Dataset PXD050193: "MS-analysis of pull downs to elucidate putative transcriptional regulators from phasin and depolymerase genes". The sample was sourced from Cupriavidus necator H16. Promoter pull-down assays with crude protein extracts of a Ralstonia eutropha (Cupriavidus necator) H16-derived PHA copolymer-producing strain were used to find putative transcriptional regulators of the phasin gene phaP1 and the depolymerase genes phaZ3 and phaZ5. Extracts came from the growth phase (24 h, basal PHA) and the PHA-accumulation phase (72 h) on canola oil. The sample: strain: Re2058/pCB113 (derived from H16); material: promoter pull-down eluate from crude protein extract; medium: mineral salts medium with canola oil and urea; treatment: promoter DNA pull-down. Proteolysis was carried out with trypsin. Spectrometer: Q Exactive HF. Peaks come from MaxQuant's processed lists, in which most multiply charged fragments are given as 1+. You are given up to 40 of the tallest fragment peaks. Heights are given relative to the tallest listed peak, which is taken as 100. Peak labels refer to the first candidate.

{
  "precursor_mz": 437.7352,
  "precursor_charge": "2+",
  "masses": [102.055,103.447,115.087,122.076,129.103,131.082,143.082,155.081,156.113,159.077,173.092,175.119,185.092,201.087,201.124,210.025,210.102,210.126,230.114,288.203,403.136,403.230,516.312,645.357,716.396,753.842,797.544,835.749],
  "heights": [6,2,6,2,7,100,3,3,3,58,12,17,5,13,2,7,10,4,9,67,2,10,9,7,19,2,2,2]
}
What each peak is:
| m/z | ion |
|---|---|
| 102.055 | immonium E |
| 115.087 | internal-AA-CO |
| 131.082 | a2 |
| 143.082 | internal-AA |
| 159.077 | b2 |
| 173.092 | internal-AE-CO |
| 175.119 | y1 |
| 201.087 | internal-AE |
| 230.114 | b3 |
| 288.203 | y2 |
| 403.230 | y3 |
| 516.312 | y4 |
| 645.357 | y5 |
| 716.396 | y6 |
Potential peptides:
* SAAEIDIR, probability 0.99
Theoretical neutral mass: 873.4556 Da
Precursor mass error: +0.3 ppm
Share of listed intensity explained: 86%
Protein: 3-hydroxyacyl-[acyl-carrier-protein] dehydratase FabZ (fabZ, Q0KA27)